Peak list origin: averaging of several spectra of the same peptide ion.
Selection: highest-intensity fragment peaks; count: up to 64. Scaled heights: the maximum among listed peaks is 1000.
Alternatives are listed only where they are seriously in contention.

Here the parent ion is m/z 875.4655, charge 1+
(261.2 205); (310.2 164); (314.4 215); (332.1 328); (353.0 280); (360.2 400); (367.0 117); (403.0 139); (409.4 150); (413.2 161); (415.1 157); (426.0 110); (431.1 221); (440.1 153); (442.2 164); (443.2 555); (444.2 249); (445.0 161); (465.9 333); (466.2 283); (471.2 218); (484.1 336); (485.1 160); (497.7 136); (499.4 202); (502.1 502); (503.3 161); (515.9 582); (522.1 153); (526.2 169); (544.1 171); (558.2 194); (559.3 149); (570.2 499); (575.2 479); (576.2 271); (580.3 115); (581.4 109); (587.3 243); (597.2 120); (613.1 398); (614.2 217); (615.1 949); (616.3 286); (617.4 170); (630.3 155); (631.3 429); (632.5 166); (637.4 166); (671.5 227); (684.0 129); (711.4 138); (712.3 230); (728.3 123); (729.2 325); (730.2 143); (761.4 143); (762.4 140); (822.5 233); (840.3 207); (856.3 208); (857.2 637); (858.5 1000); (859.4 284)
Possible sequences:
1. LMEAAVNK (very high, 99%)
Elemental formula: C37H66N10O12S
Bond coverage: 6 of 7
Protein match: Glucose-1-phosphate thymidylyltransferase 1 (rfbA, P37744)
Protein positions: 122-129
Order taken from the database: L1-M2
Explained peaks:
615.1  b6
857.2  parent-H2O
515.9  b5
502.1  y5
631.3  y6
360.2  y3
613.1  y6-H2O
729.2  b7
431.1  y4
503.3  y5 13C
730.2  b7 13C
597.2  b6-H2O

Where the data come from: Material from Escherichia coli was analysed. For these spectra the fragmentation method was CID. Fragments were measured at unit resolution, so match them within 0.5 m/z.